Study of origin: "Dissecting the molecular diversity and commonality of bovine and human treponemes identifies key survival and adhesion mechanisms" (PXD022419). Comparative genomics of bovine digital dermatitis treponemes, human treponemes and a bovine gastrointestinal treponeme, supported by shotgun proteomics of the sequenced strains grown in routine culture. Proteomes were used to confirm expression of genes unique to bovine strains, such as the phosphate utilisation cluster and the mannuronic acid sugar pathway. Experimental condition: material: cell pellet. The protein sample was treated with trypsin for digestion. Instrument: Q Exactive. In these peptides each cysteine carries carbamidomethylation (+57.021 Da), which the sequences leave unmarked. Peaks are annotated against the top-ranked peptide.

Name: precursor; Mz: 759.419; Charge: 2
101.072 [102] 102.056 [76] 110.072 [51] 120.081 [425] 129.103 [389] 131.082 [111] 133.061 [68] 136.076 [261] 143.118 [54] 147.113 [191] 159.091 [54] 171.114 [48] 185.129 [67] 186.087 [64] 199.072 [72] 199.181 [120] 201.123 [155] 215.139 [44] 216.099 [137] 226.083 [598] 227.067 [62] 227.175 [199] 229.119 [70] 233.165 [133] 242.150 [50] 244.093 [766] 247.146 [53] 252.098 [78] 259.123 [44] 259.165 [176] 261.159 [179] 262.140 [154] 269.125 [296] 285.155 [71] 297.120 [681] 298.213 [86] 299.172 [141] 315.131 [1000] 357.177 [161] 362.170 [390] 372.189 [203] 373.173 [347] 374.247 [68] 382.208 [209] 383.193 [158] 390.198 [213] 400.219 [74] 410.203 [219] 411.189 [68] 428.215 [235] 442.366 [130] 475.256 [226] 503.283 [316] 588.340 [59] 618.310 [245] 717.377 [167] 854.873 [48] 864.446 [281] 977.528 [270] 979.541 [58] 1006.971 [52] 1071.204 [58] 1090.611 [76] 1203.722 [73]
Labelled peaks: {"y1": 147.113, "y2": 262.140, "y3": 390.198, "y4": 503.283, "y5": 618.310, "y6": 717.377, "y7": 864.446, "y8": 977.528, "y9": 1090.611, "b2": 244.093, "b3": 315.131, "b4": 428.215, "y1-H2O": 129.103, "y3-H2O": 372.189, "y3-NH3": 373.173, "b2-H2O": 226.083, "b2-NH3": 227.067, "b3-H2O": 297.120, "b4-H2O": 410.203, "b4-NH3": 411.189, "a1": 102.056, "a2": 216.099, "a4": 400.219, "int. AL": 185.129, "int. NA": 186.087, "int. LI-CO": 199.181, "int. DI-CO": 201.123, "int. LI": 227.175, "int. DI": 229.119, "int. LF-CO": 233.165, "int. IQ": 242.150, "int. FV": 247.146, "int. LF": 261.159, "int. ALI": 298.213, "int. NAL": 299.172, "int. DIQ": 357.177, "int. FVD": 362.170, "int. ILF": 374.247, "int. LFVD": 475.256, "imm. Q": 101.072, "imm. F": 120.081}
Candidate peptides:
* ENALILFVDIQDK, 0.99
Mods: none; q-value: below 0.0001; Precursor neutral mass: 1516.823 Da; Order not fixed by the main ion series: E1-N2